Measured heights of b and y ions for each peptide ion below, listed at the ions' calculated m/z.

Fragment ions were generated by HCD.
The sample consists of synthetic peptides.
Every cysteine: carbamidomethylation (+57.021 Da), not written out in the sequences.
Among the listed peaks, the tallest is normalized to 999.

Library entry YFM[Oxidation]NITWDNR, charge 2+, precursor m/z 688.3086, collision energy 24
175.119	30	y1
289.162	210	y2
311.139	130	b2
404.189	180	y3
458.174	160	b3
533.243	220	y8++
572.217	130	b4
590.268	220	y4
606.777	180	y9++
685.301	180	b5
691.316	999	y5
786.349	40	b6
804.400	140	y6
918.443	470	y7
972.428	30	b7
1065.478	350	y8

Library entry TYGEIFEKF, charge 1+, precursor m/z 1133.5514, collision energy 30
265.118	420	b2
294.181	709	y2
322.140	400	b3
451.182	999	b4
564.266	270	b5
570.292	719	y4
683.376	240	y5
711.335	160	b6
840.377	140	b7
869.440	150	y7
968.472	110	b8

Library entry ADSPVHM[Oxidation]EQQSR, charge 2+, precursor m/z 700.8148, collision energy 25
175.119	20	y1
262.151	20	y2
274.103	10	b3
371.156	10	b4
390.210	20	y3
466.206	130	y7++
470.225	50	b5
518.268	40	y4
564.267	330	y9++
607.283	70	b6
607.783	999	y10++
647.311	50	y5
665.296	20	y11++
754.319	20	b7
794.346	90	y6
883.361	20	b8
931.405	110	y7
1030.474	20	y8
1127.526	20	y9
1139.479	20	b10
1226.511	10	b11

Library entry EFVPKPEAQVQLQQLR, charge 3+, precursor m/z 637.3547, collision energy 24
175.119	70	y1
272.664	30	y4++
277.118	360	b2
288.203	60	y2
329.206	50	y5++
376.187	120	b3
393.235	90	y6++
416.262	140	y3
442.769	80	y7++
513.766	30	b9++
544.320	400	y4
563.301	40	b10++
627.330	50	b11++
655.365	140	y11++
657.404	490	y5
683.872	30	b12++
719.412	40	y12++
767.939	999	y13++
785.463	519	y6
817.473	270	y14++
884.531	210	y7
891.007	10	y15++
898.467	20	b8
1026.526	150	b9
1125.594	50	b10
1253.652	10	b11
1309.722	70	y11